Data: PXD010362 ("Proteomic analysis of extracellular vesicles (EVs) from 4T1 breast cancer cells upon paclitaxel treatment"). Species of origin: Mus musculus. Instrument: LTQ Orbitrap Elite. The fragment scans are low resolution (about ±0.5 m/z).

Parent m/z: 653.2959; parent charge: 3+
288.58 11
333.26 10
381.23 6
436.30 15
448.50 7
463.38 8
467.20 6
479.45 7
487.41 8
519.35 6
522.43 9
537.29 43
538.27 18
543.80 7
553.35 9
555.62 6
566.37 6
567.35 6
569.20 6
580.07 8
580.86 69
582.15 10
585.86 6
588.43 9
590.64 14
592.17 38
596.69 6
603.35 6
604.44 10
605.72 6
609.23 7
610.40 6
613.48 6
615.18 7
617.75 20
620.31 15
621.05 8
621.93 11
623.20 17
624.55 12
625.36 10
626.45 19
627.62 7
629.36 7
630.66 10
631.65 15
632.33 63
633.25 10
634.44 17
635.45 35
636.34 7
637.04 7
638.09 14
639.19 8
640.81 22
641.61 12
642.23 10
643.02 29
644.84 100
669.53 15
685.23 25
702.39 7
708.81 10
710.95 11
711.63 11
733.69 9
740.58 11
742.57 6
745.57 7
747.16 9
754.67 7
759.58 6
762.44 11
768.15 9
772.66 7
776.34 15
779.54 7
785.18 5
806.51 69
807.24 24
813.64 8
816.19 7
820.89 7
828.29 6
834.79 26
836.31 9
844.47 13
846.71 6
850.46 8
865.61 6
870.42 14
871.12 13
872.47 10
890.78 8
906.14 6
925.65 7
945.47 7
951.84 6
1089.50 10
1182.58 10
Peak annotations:
m/z 333.26: y3
m/z 463.38: y8 2+
m/z 580.86: y14 3+
m/z 592.17: y10 2+
m/z 624.55: y15 3+
m/z 634.44: b10 2+
m/z 685.23: y11 2+
m/z 762.44: y7
m/z 776.34: b6
m/z 806.51: y13 2+
m/z 813.64: b13 2+
m/z 870.42: y14 2+
m/z 1182.58: y10
Call: SMKGWWPC[Carbamidomethyl]YADKDGTR (99%)
Chemical formula: C86H124N24O25S2
Monoisotopic mass: 1956.8611 Da
Error: +2.4 ppm
Share of listed intensity explained: 23%
Bonds covered: 9 of 15
Protein: Myoferlin (Myof, Q69ZN7)
Position in protein: 1932-1947
Neutral mass: 1956.866 Da